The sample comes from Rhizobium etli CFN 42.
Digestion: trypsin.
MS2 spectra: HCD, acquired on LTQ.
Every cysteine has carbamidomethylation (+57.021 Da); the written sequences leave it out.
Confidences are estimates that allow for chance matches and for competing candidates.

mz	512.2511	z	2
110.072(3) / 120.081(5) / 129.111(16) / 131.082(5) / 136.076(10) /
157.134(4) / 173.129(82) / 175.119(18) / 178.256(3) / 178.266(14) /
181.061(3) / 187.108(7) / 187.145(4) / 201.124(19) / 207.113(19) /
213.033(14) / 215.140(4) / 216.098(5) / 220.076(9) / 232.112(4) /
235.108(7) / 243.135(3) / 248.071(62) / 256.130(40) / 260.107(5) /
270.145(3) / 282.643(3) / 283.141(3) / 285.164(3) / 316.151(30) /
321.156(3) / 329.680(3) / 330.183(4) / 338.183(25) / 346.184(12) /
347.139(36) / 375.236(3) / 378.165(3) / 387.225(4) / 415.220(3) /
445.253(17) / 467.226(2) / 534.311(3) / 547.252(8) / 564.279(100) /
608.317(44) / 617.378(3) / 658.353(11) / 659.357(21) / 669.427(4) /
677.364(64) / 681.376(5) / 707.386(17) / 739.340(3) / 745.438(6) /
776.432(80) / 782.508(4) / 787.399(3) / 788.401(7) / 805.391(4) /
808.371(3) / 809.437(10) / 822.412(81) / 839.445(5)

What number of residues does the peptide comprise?
8 amino acid residues.

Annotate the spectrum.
[(175.119, "y1"), (338.183, "y2"), (467.226, "y3"), (564.279, "y4"), (282.643, "y4++"), (677.364, "y5"), (776.432, "y6"), (248.071, "b2"), (347.139, "b3"), (321.156, "y2-NH3"), (547.252, "y4-NH3"), (659.357, "y5-H2O"), (330.183, "y5-H2O++"), (220.076, "a2"), (232.112, "int. CV-CO"), (260.107, "int. CV"), (136.076, "Y immonium")]

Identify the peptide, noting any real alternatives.
SCVLPEYR
Chance of being right: 99%

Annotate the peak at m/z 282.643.
At m/z 282.643: y4++, corresponding to the last 4 residues (PEYR), charge 2+.

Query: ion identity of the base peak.
The peak at m/z 564.279 is the ion y4, which here means the last 4 residues (PEYR), charge 1+.